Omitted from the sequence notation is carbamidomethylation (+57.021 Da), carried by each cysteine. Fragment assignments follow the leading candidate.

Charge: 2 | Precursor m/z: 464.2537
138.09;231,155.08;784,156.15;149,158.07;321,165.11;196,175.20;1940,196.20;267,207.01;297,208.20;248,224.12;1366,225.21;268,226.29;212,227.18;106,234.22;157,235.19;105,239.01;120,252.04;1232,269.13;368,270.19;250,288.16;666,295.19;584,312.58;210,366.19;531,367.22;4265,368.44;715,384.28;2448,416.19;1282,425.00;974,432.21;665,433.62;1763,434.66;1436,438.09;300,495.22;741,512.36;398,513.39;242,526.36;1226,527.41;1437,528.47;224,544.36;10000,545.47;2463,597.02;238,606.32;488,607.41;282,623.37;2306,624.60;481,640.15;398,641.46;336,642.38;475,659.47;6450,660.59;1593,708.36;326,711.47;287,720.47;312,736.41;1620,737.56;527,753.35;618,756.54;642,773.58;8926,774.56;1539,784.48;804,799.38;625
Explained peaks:
y1 +R: 175.20
y2 +I: 288.16
y3 +Q: 416.19
y4 +Q: 544.36
y5 +D: 659.47
y6 +N: 773.58
b1 +[Delta:H(2)C(2)]-K: 155.08
b2 +N: 269.13
b3 +D: 384.28
b4 +Q: 512.36
b6 +QI: 753.35
y1-NH3: 158.07
y4-H2O: 526.36
y4-NH3: 527.41
y5-H2O: 641.46
y5-NH3: 642.38
b2-NH3: 252.04
b3-H2O: 366.19
b3-NH3: 367.22
b4-NH3: 495.22
b5-NH3: 623.37
b6-NH3: 736.41
y4-NH3 isotope: 528.47
y4 isotope: 545.47
y5 isotope: 660.59
b6-NH3 isotope: 737.56
y6 isotope: 774.56
ID: [Delta:H(2)C(2)]-KNDQQIR (90%)
Monoisotopic mass: 926.4934 Da
Mass error: -0.6 ppm
Share of listed intensity explained: 78%
Bonds covered: 6 of 6
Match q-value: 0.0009
From protein: Large ribosomal subunit protein uL1 (rplA, Q06797)
Location: 54-60
Measured neutral mass: 926.493 Da
Order taken from the database: none

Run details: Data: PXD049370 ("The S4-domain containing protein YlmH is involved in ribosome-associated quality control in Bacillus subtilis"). The sample was taken from Bacillus subtilis subsp. subtilis str. 168. The study looks for new ribosome rescue factors in Bacillus subtilis and identifies YlmH as a ribosome-associated quality control factor. Proteomics of anti-FLAG pull-downs (YlmH-FLAG, other tagged proteins and an untagged control) confirmed that YlmH co-purifies with 50S ribosomal subunit proteins. The sample: strain: 168; material: cells; medium: LB; extract: anti-FLAG affinity pull-down, in-gel tryptic digest. The peptides result from digestion with trypsin. Tandem mass spectra were obtained on Q Exactive Plus. Expect fragment mass errors of up to 0.5 m/z.